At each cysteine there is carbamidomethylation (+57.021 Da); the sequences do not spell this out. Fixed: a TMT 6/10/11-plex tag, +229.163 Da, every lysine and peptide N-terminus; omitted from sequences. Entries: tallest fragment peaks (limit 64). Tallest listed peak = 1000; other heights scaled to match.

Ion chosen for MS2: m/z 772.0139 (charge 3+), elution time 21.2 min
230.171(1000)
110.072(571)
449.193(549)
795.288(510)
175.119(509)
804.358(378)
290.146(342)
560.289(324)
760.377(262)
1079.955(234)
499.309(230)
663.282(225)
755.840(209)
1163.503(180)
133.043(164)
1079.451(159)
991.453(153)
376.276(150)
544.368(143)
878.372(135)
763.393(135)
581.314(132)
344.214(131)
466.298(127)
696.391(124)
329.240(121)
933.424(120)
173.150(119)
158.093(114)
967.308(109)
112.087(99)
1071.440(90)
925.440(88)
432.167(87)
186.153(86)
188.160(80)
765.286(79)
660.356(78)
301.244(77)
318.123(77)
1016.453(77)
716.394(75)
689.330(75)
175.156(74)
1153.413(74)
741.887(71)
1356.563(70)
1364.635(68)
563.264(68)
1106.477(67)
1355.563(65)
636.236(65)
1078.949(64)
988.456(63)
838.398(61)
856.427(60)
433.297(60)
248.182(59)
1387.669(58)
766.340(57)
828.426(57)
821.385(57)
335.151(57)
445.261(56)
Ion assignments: 175.119 (y1), 335.151 (y2), 449.193 (y3), 795.288 (y6), 1153.413 (y9), 755.840 (y10(2+)), 344.214 (b1), 445.261 (b2), 560.289 (b3), 689.330 (b4), 804.358 (b5), 581.314 (b6(2+)), 760.377 (b9(2+)), 933.424 (b12(2+)), 158.093 (y1-NH3), 318.123 (y2-NH3), 432.167 (y3-NH3), 766.340 (p-NH3(3+)), 716.394 (internal DKWG), 112.087 (immonium R-NH3), 133.043 (immonium C(cam)), 230.171 (whole tag)
Assignment: NTDEDKWGDACDNCR, probability 0.99
PTMs: only the fixed ones; Monoisotopic mass: 2313.0156 Da; Precursor error: +1.8 ppm; Source protein: Cartilage oligomeric matrix protein (COMP, P49747); Protein's organism: Homo sapiens; Precursor neutral mass: 2313.020 Da; Order taken from the database: W7-D9, A10-D12
Likely also present: VHTECCHGDLLECADDR, charge 3, m/z 772.67; its peaks: 290.146 (y2), 466.298 (b2), 696.391 (b4), 765.286 (y6), 878.372 (y7), 991.453 (y8), 1016.453 (b6), 1106.477 (y9), 1163.503 (y10)

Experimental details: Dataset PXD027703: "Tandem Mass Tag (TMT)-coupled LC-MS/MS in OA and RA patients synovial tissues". Sample source (organism): Homo sapiens. Sample details: run type: fraction series; material: synovial tissue; mixed groups: rheumatoid arthritis pools and osteoarthritis pools; extract: high pH reversed-phase peptide fraction. Protease: trypsin. Fragmentation was carried out by HCD, with Q Exactive as the instrument.